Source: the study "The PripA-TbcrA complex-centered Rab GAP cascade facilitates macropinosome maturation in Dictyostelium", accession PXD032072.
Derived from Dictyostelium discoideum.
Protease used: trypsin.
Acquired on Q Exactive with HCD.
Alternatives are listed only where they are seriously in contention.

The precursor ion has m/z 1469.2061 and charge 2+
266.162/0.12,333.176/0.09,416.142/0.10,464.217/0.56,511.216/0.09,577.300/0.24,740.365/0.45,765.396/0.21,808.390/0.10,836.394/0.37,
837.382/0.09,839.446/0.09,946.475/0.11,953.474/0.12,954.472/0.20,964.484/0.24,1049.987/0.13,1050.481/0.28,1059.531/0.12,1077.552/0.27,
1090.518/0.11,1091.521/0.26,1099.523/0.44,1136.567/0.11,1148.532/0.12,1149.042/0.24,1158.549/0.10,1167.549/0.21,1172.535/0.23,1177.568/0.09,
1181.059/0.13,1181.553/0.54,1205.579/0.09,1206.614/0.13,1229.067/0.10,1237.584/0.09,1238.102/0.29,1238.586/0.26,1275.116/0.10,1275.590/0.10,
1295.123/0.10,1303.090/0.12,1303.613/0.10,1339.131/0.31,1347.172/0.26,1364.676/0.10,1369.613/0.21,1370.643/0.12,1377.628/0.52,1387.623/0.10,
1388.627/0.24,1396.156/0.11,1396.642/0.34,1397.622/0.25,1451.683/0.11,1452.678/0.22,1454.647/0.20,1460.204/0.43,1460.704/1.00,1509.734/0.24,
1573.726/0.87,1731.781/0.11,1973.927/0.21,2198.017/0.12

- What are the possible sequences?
  EDGNILGHKLEYNYNSHNVYIMADK (prob. 99%)

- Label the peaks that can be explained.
  m/z 333.176: y3
m/z 464.217: y4
m/z 577.300: y5
m/z 740.365: y6
m/z 839.446: y7
m/z 953.474: y8
m/z 1090.518: y9
m/z 1177.568: y10
m/z 1454.647: y12
m/z 1731.781: y14
m/z 1973.927: y16
m/z 1148.532: y19^2
m/z 1347.172: y23^2
m/z 416.142: b4
m/z 836.394: b8
m/z 964.484: b9
m/z 1077.552: b10
m/z 1206.614: b11
m/z 1049.987: b18^2
m/z 2198.017: b19
m/z 1099.523: b19^2
m/z 1181.059: b20^2
m/z 1237.584: b21^2
m/z 1303.090: b22^2
m/z 1396.156: b24^2
m/z 511.216: b5-H2O
m/z 946.475: b9-H2O
m/z 1172.535: b20-NH3^2
m/z 1229.067: b21-NH3^2
m/z 1387.623: b24-NH3^2
m/z 808.390: a8
m/z 1460.204: prec-H2O^2
m/z 1460.704: prec-NH3^2
m/z 266.162: int HK
m/z 1050.481: b18^2+i
m/z 1149.042: y19^2+i

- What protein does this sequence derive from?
  Green fluorescent protein (GFP, P42212, Aequorea victoria), residues 132 to 156.

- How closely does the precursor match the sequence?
  Theory gives m/z 1469.1954; the error is then +7.3 ppm.

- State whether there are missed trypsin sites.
  Cleavage was missed after K9, for a total of 1.

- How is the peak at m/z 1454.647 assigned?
  m/z 1454.647 represents y12, namely the last 12 residues (YNSHNVYIMADK), charge 1+.